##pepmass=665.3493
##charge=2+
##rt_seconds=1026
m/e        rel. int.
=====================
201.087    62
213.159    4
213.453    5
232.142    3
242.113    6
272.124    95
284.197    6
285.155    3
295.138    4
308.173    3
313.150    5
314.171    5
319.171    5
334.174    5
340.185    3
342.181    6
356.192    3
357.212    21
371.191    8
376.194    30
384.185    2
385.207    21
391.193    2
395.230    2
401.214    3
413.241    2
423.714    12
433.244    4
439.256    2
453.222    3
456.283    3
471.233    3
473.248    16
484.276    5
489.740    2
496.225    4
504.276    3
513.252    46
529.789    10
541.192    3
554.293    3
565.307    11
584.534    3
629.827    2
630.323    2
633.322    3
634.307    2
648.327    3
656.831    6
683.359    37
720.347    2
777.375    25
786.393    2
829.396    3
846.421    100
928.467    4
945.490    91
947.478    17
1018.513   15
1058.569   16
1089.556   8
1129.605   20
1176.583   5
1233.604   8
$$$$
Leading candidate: AEAIVYK[+42.0106]HGSGR
Match probability: 99%
Chemical formula: C58H92N18O18
Theoretical neutral mass: 1328.6837 Da
Precursor error: +0.3 ppm
Matched intensity: 81%
Cleavages seen: 10 of 11
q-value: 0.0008
Residues the ladder does not order: G11-R12
Ion assignments: 201.09: b2, 213.16: int IV, 232.14: y2, 272.12: b3, 284.20: int AIV, 308.17: int K[+42.0106]H, 314.17: int EAI, 319.17: y3, 334.17: int YK[+42.0106], 342.18: y6(2+), 357.21: a4, 376.19: y4, 385.21: b4, 413.24: int EAIV, 423.71: y7(2+), 433.24: int VYK[+42.0106], 456.28: a5, 471.23: int YK[+42.0106]H, 473.25: y8(2+), 484.28: b5, 496.23: y5-17, 513.25: y5, 529.79: y9(2+), 565.31: y10(2+), 629.83: y11(2+), 656.83: precursor-17(2+), 683.36: y6, 829.40: y7-17, 846.42: y7, 928.47: y8-17, 945.49: y8, 1058.57: y9, 1129.61: y10

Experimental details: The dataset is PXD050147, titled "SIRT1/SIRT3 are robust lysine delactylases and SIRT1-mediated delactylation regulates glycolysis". The material is from Homo sapiens. Experimental condition: strain: HepG2; material: cells; health: hepatoblastoma; genotype: wild type; extract: lysine acetylation peptide enrichment (pan anti-Kac). Protease used: trypsin. Tandem mass spectra were obtained on Q Exactive HF by means of HCD fragmentation.